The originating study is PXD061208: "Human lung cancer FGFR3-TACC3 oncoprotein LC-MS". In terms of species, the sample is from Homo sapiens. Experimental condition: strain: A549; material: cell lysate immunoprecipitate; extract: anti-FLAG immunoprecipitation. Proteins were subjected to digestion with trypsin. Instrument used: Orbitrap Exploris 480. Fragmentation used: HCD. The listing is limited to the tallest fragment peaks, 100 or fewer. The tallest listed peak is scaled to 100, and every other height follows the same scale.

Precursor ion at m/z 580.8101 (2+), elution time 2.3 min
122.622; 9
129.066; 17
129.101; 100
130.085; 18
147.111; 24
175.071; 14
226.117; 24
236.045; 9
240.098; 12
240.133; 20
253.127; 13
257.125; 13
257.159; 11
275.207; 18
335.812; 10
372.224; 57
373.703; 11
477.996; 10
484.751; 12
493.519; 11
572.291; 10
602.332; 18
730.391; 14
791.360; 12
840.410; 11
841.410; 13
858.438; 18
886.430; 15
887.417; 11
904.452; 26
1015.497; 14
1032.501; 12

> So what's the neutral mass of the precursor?
1159.606 Da, i.e. (m/z − 1.00728) × 2.

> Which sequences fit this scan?
KQLEEEEKK (confident)

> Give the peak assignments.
{"y1": 147.11, "y2": 275.21, "y6": 791.36, "y7": 904.45, "y8": 1032.50, "b2": 257.16, "y1-H2O": 129.10, "y1-NH3": 130.09, "y7-H2O": 886.43, "y7-NH3": 887.42, "y8-NH3": 1015.50, "b2-NH3": 240.13, "parent-NH3 2+": 572.29}

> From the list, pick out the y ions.
y1, y2, y6, y7 and y8.